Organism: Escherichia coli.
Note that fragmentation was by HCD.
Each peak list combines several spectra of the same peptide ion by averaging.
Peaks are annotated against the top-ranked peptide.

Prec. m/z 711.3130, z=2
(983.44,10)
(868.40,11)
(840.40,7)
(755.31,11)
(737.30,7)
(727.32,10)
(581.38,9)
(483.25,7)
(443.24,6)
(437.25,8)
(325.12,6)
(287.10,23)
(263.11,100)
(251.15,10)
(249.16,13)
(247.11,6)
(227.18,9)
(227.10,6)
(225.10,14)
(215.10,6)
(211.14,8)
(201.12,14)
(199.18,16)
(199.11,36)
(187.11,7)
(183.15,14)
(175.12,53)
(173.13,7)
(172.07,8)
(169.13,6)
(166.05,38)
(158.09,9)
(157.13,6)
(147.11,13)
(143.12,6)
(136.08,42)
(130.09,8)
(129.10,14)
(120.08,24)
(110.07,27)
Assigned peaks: 166.05: y(1) +M[Oxidation]; 263.11: y(2) +P; 172.07: b(2) +GN; 287.10: b(3) +D; 755.31: b(7); 868.40: b(8) +L; 199.11: y(2)-CH4SO; 737.30: b(7)-H2O; 727.32: a(7); 840.40: a(8); 173.13: int IS-CO; 201.12: int IS; 225.10: int SH; 251.15: int HL; 110.07: H immonium; 136.08: Y immonium
Leading candidate: GNDMISHLYQPM[Oxidation], probability 0.99
Mods: oxidation on M12; Formula: C60H92N16O20S2; Monoisotopic mass: 1420.6115 Da; Share of listed intensity explained: 57%; Bonds covered: 6 of 11; Residues the ladder does not order: G1-N2, M4-H7, Y9-Q10